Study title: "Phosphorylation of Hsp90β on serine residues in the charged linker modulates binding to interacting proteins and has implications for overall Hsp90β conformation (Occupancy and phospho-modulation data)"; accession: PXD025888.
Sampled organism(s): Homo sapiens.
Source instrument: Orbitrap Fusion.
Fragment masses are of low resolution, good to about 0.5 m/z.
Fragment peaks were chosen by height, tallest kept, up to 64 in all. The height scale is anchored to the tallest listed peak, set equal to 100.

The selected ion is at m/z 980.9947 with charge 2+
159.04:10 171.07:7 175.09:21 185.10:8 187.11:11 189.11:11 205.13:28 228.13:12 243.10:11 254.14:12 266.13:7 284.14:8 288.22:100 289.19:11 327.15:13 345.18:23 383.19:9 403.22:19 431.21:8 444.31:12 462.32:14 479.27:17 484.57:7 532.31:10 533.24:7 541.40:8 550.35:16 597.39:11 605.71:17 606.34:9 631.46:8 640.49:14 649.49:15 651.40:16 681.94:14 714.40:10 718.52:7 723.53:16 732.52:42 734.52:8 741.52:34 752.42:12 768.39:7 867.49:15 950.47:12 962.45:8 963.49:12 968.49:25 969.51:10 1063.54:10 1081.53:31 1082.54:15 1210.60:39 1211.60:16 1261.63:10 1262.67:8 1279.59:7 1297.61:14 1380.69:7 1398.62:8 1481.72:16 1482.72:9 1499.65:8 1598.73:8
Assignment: K[+8.0142]ENVATTDTLESTTVGTSV (0.99)
PTMs: a heavy SILAC label on K1
Chemical formula: C74[13C]6H137N19[15N]2O35
Monoisotopic mass: 1959.9728 Da
Error: +1.0 ppm
Cleavages seen: 14 of 18
Protein: Lysine--tRNA ligase (KARS1, Q15046)
Residues whose order the peaks leave open: K1-E2, N3-V4, G16-T17, S18-V19
Peak annotations: 187.11 is y2-H2O, 205.13 is y2, 266.13 is b2, 288.22 is y3-H2O, 345.18 is y4-H2O, 444.31 is y5-H2O, 462.32 is y5 or b4-NH3, 479.27 is b4, 532.31 is b5-H2O, 541.40 is b10++, 550.35 is b5, 649.49 is b12++, 651.40 is b6, 734.52 is b7-H2O, 741.52 is b14-H2O++, 752.42 is b7, 867.49 is b8, 950.47 is b9-H2O, 968.49 is b9, 969.51 is b9 13C, 1063.54 is b10-H2O, 1081.53 is b10, 1082.54 is b10 13C, 1210.60 is b11, 1211.60 is b11 13C, 1279.59 is b12-H2O, 1297.61 is b12, 1380.69 is b13-H2O, 1398.62 is b13, 1481.72 is b14-H2O, 1499.65 is b14, 1598.73 is b15